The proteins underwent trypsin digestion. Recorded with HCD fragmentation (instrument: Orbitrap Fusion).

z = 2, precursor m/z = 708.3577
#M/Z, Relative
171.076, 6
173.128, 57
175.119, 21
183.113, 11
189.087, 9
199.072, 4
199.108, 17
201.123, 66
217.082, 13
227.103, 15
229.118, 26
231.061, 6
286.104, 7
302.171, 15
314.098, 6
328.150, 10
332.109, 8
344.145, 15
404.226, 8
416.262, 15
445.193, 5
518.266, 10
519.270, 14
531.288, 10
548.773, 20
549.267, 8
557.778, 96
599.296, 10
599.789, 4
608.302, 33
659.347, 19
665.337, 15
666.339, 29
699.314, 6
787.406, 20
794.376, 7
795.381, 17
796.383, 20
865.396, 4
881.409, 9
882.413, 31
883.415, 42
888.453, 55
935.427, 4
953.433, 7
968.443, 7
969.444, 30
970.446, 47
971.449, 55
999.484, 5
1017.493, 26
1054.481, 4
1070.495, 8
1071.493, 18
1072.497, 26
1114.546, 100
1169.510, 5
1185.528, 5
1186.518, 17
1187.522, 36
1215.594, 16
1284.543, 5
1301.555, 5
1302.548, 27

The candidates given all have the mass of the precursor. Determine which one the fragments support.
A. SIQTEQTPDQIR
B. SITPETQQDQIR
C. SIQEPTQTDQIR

B. In terms of matched b and y ions, the counts are 6 for A, 13 for B and 6 for C.

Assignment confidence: near certain, 99%
Peak annotations: 173.13 (a2) | 175.12 (y1) | 183.11 (b2-H2O) | 199.11 (internal TP) | 201.12 (b2) | 227.10 (internal PE) | 302.17 (b3) | 328.15 (internal TPE) | 416.26 (y3) | 531.29 (y4) | 548.77 (y9-H2O(2+)) | 549.27 (y9-NH3(2+)) | 557.78 (y9(2+)) | 599.30 (y10-H2O(2+)) | 599.79 (y10-NH3(2+)) | 608.30 (y10(2+)) | 659.35 (y5) | 787.41 (y6) | 888.45 (y7) | 999.48 (y8-H2O) | 1017.49 (y8) | 1114.55 (y9) | 1215.59 (y10)